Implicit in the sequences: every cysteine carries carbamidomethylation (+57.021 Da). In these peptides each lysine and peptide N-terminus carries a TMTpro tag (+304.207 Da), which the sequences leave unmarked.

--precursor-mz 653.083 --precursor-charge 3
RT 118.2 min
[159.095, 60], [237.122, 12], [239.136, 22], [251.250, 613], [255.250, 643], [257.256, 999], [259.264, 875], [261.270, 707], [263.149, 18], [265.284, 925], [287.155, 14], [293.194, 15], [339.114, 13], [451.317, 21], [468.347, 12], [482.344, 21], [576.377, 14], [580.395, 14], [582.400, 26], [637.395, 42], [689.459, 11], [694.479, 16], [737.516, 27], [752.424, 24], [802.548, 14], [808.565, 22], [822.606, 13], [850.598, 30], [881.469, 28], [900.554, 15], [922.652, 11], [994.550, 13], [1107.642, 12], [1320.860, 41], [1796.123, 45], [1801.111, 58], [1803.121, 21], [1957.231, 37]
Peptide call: KILIEDWK
ID confidence: fairly high
Modified residues: only the fixed ones; Bonds covered: 7 of 7; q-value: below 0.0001; Precursor neutral mass: 1956.227 Da; Residues the ladder does not order: none
Peaks accounted for: y_1 at 451.32, b_3 2+ at 482.34, y_2 at 637.40, b_1 at 737.52, y_3 at 752.42, a_2 at 822.61, b_2 at 850.60, y_4 at 881.47, y_5 at 994.55, y_6 at 1107.64, precursor at 1957.23

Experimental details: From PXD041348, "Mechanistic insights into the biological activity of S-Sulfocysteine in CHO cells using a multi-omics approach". This one is from Cricetulus griseus. Proteins were subjected to digestion with trypsin. The data come from timsTOF Pro.